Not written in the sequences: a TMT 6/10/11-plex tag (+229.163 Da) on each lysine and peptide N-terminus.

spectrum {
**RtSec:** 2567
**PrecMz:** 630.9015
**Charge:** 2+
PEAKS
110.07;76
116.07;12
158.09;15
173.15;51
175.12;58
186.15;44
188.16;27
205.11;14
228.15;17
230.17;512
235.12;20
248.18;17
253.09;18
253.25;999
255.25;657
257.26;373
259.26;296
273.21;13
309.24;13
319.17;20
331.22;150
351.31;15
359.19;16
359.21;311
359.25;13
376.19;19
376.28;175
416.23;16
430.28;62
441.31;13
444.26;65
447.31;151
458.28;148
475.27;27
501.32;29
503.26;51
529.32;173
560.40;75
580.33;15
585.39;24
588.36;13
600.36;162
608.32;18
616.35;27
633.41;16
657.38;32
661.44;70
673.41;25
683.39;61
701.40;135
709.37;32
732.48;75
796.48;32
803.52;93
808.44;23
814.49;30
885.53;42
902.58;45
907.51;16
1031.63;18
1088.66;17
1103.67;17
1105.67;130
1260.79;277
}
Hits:
1. EVAATLAK (very high)
Formula: C51[13C]8H103N11[15N]2O16 | Share of listed intensity explained: 46% | Backbone bonds with an ion: 7 of 7 | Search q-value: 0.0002 | Organism: Pisum sativum
Fragment annotation: 230.17 cleaved tag, 331.22 a1, 359.21 b1, 359.25 y1-NH3, 376.28 y1, 430.28 a2, 447.31 y2, 458.28 b2, 501.32 a3, 529.32 b3, 560.40 y3, 600.36 b4, 661.44 y4, 673.41 a5, 683.39 b5-H2O, 701.40 b5, 732.48 y5, 796.48 b6-H2O, 803.52 y6, 814.49 b6, 885.53 b7, 902.58 y7, 1260.79 p

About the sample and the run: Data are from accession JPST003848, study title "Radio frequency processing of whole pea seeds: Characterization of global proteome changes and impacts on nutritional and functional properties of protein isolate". The sample was sourced from Lathyrus oleraceus subsp. oleraceus. Protein digestion was performed with trypsin. The peptides were measured on Q Exactive.